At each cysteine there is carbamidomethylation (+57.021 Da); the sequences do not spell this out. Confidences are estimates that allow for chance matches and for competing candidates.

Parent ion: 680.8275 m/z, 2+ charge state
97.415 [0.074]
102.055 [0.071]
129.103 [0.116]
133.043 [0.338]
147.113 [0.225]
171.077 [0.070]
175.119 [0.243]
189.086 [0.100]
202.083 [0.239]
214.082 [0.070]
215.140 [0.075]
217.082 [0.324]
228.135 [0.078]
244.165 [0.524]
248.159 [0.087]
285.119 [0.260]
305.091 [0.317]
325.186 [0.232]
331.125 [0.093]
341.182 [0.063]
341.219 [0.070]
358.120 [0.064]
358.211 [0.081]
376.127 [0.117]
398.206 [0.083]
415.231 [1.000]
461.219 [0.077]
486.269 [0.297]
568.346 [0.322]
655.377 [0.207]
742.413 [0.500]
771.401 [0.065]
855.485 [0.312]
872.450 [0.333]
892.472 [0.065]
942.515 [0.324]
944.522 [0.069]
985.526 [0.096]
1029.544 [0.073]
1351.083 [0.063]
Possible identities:
#1 TDNSSLSSPLNPK as its M+1 isotope (confidence 60%)
#2 TDN[Deamidated]SSLSSPLNPK (confidence 30%)
The 1 Da shift has two readings: isotope or deamidation.
Organism: Homo sapiens | Measured neutral mass: 1359.640 Da (M+1 peak)
Annotation (top candidate):
147.11: y1
244.17: y2
358.21: y3
568.35: y5
655.38: y6
742.41: y7
855.49: y8
942.52: y9
1029.54: y10
217.08: b2
331.13: b3
129.10: y1-H2O
341.18: y3-NH3
189.09: a2
202.08: NS internal
228.14: LN internal
325.19: PLN internal

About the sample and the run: organism=Homo sapiens. Proteomic profiling of human erythropoiesis, with erythroid cells differentiated in culture from umbilical cord blood progenitors and sampled at seven stages of differentiation. Proteins were quantified label-free across the differentiation time course. Sample conditions: material: cord blood-derived erythroid cells; method: label-free, Q Exactive. Proteolysis was carried out with trypsin. Acquired with HCD fragmentation.